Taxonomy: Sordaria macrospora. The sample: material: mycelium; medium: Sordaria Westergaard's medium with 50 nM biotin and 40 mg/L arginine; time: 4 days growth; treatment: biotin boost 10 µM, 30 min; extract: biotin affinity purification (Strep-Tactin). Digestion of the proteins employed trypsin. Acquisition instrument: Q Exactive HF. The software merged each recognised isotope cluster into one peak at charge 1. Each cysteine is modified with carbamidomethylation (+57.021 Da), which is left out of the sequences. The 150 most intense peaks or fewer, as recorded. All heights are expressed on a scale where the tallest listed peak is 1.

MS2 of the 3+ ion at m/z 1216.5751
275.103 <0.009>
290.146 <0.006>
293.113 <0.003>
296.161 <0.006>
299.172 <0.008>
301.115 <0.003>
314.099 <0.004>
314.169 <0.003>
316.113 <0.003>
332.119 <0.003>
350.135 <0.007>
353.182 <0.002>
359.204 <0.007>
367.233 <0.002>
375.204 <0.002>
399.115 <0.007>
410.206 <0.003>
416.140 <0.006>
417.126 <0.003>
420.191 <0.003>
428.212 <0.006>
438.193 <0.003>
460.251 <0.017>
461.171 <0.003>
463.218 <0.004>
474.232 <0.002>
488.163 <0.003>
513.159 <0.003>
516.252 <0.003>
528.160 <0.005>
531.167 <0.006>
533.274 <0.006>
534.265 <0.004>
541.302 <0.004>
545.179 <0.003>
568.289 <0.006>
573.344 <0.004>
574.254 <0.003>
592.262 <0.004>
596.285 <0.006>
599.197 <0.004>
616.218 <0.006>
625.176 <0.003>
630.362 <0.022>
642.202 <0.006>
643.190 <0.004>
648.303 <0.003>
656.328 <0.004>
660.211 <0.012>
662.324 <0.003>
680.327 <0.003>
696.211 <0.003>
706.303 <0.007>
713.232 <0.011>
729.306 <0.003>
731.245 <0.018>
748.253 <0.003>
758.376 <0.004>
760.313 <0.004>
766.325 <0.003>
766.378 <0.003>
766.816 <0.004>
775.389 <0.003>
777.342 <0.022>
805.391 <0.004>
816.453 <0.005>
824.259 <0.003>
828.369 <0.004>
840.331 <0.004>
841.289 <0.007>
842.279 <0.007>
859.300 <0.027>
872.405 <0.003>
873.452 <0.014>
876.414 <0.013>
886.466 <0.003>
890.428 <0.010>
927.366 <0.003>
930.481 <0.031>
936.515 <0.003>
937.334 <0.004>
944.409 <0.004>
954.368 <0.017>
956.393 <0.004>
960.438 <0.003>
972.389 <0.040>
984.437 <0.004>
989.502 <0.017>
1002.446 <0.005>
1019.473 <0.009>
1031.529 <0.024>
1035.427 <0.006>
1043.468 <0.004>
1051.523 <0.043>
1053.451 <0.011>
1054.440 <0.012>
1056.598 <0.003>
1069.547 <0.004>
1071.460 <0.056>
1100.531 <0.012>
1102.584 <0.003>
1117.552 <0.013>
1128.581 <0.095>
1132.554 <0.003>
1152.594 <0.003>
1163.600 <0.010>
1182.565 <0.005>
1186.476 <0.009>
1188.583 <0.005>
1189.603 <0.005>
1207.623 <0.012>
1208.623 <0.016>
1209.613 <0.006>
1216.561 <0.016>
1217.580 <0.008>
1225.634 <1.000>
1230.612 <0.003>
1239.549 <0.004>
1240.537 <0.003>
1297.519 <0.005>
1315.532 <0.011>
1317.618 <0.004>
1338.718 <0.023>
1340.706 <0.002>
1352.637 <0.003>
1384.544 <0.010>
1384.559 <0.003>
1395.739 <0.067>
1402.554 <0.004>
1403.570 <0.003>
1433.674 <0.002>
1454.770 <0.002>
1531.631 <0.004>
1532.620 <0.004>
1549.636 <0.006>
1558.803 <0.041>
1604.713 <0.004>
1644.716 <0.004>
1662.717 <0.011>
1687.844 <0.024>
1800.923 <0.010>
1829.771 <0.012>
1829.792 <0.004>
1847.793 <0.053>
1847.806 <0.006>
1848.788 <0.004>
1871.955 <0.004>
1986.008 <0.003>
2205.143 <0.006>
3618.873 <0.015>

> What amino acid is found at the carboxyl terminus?
R, that is, arginine.

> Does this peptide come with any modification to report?
No, nothing to report.

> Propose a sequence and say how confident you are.
1. DQGDDEAQLVDESFLNALEYGLPPTGGWGLGIDR, confident, 99%

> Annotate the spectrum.
290.146 -> y2 | 460.251 -> y4 | 630.362 -> y6 | 873.452 -> y8 | 930.481 -> y9 | 1031.529 -> y10 | 1128.581 -> y11 | 1225.634 -> y12 | 1338.718 -> y13 | 1395.739 -> y14 | 1558.803 -> y15 | 1687.844 -> y16 | 1800.923 -> y17 | 1871.955 -> y18 | 1986.008 -> y19 | 301.115 -> b3 | 416.140 -> b4 | 531.167 -> b5 | 660.211 -> b6 | 731.245 -> b7 | 859.300 -> b8 | 972.389 -> b9 | 1071.460 -> b10 | 1315.532 -> b12 | 1402.554 -> b13 | 1549.636 -> b14 | 1662.717 -> b15 | 1847.793 -> b17 | 1207.623 -> y12-H2O | 399.115 -> b4-NH3 | 513.159 -> b5-H2O | 642.202 -> b6-H2O | 643.190 -> b6-NH3 | 713.232 -> b7-H2O | 841.289 -> b8-H2O | 842.279 -> b8-NH3 | 1053.451 -> b10-H2O | 1054.440 -> b10-NH3 | 1297.519 -> b12-H2O | 1384.544 -> b13-H2O | 1531.631 -> b14-H2O | 1644.716 -> b15-H2O | 1829.771 -> b17-H2O | 1043.468 -> a10 | 275.103 -> internal EY-H2O | 293.113 -> internal EY | 296.161 -> internal PPT | 299.172 -> internal LNA | 314.169 -> internal ALE | 316.113 -> internal DEA | 350.135 -> internal EYG | 353.182 -> internal PPTG | 375.204 -> internal FLN | 410.206 -> internal PPTGG | 417.126 -> internal GDDE | 428.212 -> internal NALE | 463.218 -> internal LEYG | 596.285 -> internal PPTGGW | 1208.623 -> y12-H2O isotope | 1848.788 -> b17 isotope

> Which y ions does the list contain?
y2, y4, y6, y8, y9, y10, y11, y12, y13, y14, y15, y16, y17, y18 and y19.

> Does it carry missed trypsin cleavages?
Zero missed sites.

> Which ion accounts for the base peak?
The ion at m/z 1225.634 is y12, corresponding to the last 12 residues (PPTGGWGLGIDR), charge 1+.

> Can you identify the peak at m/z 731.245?
m/z 731.245 = b7; the first 7 residues (DQGDDEA), charge 1+.